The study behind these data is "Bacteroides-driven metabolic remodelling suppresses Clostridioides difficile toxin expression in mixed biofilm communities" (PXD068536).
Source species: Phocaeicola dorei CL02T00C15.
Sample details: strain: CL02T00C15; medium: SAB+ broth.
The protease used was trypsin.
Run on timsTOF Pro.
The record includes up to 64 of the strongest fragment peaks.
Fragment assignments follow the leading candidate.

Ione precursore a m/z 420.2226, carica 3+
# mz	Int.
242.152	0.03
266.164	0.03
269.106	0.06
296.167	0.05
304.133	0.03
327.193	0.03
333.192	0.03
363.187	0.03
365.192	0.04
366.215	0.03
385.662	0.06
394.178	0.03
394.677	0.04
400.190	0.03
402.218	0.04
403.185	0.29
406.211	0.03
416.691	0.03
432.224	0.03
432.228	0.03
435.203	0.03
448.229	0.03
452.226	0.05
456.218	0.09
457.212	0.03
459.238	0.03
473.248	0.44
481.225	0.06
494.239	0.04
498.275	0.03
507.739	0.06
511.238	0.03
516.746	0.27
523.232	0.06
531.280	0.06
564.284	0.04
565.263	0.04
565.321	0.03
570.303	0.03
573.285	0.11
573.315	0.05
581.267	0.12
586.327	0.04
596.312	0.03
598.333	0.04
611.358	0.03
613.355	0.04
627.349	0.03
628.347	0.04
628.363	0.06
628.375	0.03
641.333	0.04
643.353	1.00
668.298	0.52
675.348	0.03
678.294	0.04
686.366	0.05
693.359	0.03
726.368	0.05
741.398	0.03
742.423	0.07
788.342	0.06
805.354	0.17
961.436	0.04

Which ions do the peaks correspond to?
452.226 is y3 +YNR, 581.267 is y4 +E, 668.298 is y5 +S, 805.354 is y6 +H, 403.185 is y6²⁺, 961.436 is y8 +GV, 481.225 is y8²⁺, 516.746 is y9²⁺ +A, 573.285 is y10²⁺ +I, 435.203 is y3-NH3, 788.342 is y6-NH3, 394.178 is y6-H2O²⁺, 394.677 is y6-NH3²⁺, 507.739 is y9-H2O²⁺, 564.284 is y10-H2O²⁺, 365.192 is internal AGVH

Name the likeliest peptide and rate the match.
- LIAGVHSEYNR (prob. 0.99)

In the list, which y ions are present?
y3, y4, y5, y6, y8, y9 and y10.